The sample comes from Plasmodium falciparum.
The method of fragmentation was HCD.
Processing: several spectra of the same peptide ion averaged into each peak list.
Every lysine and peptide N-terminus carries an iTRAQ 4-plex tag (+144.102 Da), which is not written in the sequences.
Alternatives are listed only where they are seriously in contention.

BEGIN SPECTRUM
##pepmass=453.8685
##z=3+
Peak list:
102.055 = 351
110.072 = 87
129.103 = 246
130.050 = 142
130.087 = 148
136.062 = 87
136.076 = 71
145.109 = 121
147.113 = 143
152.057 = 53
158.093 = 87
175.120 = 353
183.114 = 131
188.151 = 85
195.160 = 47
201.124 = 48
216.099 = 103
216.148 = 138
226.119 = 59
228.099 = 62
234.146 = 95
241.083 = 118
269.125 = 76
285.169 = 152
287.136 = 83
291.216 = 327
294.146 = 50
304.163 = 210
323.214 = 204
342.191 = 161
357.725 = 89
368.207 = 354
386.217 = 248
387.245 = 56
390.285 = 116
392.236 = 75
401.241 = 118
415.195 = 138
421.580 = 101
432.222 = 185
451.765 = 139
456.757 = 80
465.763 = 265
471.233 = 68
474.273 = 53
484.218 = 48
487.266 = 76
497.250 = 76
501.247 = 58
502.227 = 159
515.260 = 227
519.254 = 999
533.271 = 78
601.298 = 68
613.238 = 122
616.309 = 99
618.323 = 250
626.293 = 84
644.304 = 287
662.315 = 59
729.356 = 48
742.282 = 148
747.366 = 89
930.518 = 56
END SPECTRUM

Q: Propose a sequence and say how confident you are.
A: AS(+79.97)TEEVSQER
Probability correct: 0.90
Runners-up: AST(+79.97)EEVSQER, 0.10
The doubt is over which residue is modified.

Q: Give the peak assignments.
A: 519.254: y4, 175.120: y1, 102.055: Imm-E, 644.304: b5-H3PO4, 618.323: y5, 386.217: b3-H3PO4, 515.260: b4-H3PO4, 304.163: y2, 432.222: y3, 502.227: y4-NH3, 285.169: b2-H3PO4, 742.282: b5, 415.195: y3-NH3, 216.148: b1, 613.238: b4, 145.109: cleaved tag, 216.099: internal SQ, 747.366: y6, 158.093: y1-NH3, 188.151: a1, 287.136: y2-NH3, 601.298: y5-NH3, 501.247: y4-H2O, 729.356: y6-H2O

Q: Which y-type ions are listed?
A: y1, y2, y3, y4, y5 and y6.

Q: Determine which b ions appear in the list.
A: b1, b4 and b5.

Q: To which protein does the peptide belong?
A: Endonuclease ALBA3 (ALBA3, Q8IJX8), residues 2 to 11.

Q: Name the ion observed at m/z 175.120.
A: The peak at m/z 175.120 is the ion y1, which here means the last residue (R), charge 1+.